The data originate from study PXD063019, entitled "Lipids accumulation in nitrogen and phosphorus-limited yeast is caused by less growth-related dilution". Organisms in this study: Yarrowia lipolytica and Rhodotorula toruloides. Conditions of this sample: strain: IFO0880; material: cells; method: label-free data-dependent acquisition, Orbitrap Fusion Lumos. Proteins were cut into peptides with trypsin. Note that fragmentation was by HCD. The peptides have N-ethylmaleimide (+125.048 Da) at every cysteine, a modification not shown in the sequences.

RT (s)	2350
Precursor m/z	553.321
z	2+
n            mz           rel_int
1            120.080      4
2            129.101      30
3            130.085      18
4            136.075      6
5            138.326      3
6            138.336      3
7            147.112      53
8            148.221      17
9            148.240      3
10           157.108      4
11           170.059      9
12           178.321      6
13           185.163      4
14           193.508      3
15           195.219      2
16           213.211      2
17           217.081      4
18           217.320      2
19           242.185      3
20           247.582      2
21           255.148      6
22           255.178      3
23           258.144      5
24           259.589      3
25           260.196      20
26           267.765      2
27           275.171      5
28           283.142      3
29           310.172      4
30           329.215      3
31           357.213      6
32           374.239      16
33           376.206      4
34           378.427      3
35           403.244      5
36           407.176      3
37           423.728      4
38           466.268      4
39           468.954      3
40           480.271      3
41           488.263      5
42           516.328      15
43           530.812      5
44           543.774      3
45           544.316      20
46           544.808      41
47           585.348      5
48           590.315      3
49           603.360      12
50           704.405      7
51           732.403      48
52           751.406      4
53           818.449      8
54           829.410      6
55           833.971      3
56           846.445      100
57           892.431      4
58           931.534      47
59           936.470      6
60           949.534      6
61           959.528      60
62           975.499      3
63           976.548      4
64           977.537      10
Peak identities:
y1: 147.112
y2: 260.196
y3: 374.239
y5: 590.315
y8: 949.534
b3: 403.244
b4: 516.328
b5: 603.360
b6: 732.403
b7: 846.445
b7 2+: 423.728
b8: 959.528
b8 2+: 480.271
y1-H2O: 129.101
y1-NH3: 130.085
y2-H2O: 242.185
y3-NH3: 357.213
y8-H2O 2+: 466.268
b5-H2O: 585.348
a6: 704.405
a7: 818.449
a8: 931.534
precursor-H2O 2+: 544.316
precursor-NH3 2+: 544.808
internal SE: 217.081
imm. F: 120.080
Best hit: RVFLSENLK (confidence 99%)
Modified residues: none
Formula: C50H84N14O14
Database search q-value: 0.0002
Order not fixed by the main ion series: V2-F3